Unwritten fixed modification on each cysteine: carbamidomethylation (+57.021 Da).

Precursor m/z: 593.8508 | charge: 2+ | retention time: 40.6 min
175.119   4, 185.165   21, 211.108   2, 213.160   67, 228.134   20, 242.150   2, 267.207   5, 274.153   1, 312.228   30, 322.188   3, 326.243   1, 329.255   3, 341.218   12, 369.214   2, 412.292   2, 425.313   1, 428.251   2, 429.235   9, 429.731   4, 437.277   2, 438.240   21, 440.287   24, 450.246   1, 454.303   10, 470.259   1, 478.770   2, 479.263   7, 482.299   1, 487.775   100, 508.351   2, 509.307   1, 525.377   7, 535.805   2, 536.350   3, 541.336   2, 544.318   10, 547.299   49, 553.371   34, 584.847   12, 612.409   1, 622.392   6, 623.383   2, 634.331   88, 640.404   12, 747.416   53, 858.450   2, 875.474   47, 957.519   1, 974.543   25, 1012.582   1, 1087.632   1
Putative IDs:
#1 VLVQLSPQFR [high, 99%]
Mods: none
Molecular formula: C55H91N15O14
Share of listed intensity explained: 96%
Observed mass: 1185.687 Da
Stretches of unproven order: none
Fragment matches: 175.119: y(1), 185.165: a(2), 213.160: b(2), 228.134: VQ internal, 242.150: QL internal, 312.228: b(3), 322.188: y(2), 341.218: LVQ internal, 412.292: a(4), 428.251: VQLS internal, 429.235: y(7)-H2O²⁺, 429.731: y(7)-NH3²⁺, 438.240: y(7)²⁺, 440.287: b(4), 450.246: y(3), 454.303: LVQL internal, 478.770: y(8)-H2O²⁺, 479.263: y(8)-NH3²⁺, 487.775: y(8)²⁺, 525.377: a(5), 535.805: y(9)-NH3²⁺, 536.350: b(5)-NH3, 544.318: y(9)²⁺, 547.299: y(4), 553.371: b(5), 584.847: precursor-H2O²⁺, 612.409: a(6), 622.392: b(6)-H2O, 634.331: y(5), 640.404: b(6), 747.416: y(6), 858.450: y(7)-NH3, 875.474: y(7), 957.519: y(8)-NH3, 974.543: y(8), 1012.582: b(9), 1087.632: y(9)

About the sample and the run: Conditions of this sample: run type: standard. Fragmentation | HCD. Source: synthetic peptides.